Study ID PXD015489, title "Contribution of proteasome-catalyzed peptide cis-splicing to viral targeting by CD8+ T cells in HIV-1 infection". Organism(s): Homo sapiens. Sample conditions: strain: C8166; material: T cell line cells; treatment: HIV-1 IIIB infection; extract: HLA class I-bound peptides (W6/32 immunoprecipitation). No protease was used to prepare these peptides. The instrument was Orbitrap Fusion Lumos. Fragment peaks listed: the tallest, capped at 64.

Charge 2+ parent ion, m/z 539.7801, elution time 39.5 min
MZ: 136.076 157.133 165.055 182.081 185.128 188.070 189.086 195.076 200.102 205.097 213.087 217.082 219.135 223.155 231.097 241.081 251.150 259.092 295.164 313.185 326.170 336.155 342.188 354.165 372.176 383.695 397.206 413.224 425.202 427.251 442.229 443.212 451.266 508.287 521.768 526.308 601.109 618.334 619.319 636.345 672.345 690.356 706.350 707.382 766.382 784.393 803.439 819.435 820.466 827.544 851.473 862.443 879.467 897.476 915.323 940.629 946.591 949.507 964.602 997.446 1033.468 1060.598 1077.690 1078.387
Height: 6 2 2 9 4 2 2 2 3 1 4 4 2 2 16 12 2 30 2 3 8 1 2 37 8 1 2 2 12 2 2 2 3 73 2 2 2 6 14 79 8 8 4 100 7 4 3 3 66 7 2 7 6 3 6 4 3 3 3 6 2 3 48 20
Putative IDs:
  EELAQGRLY [99%]
Modifications: none; Bonds covered: 8 of 8; Protein match: NAD-dependent malic enzyme, mitochondrial (ME2, P23368); Precursor neutral mass: 1077.546 Da; Order taken from the database: none
Peaks accounted for: imm. Y (136.076) | internal-LA-CO (157.133) | y1+ (182.081) | internal-LA (185.128) | internal-AQ (200.102) | a2+ (231.097) | b2-H2O+ (241.081) | b2+ (259.092) | y2+ (295.164) | internal-LAQ (313.185) | internal-QGR (342.188) | b3-H2O+ (354.165) | b3+ (372.176) | b7-H2O++ (383.695) | internal-AQGR (413.224) | b4-H2O+ (425.202) | internal-ELAQ (442.229) | b4+ (443.212) | y3+ (451.266) | y4+ (508.287) | y5-NH3+ (619.319) | y5+ (636.345) | y6-NH3+ (690.356) | y6+ (707.382) | b7-H2O+ (766.382) | b7+ (784.393) | y7-NH3+ (803.439) | y7+ (820.466) | b8-H2O+ (879.467) | b8+ (897.476) | y8+ (949.507)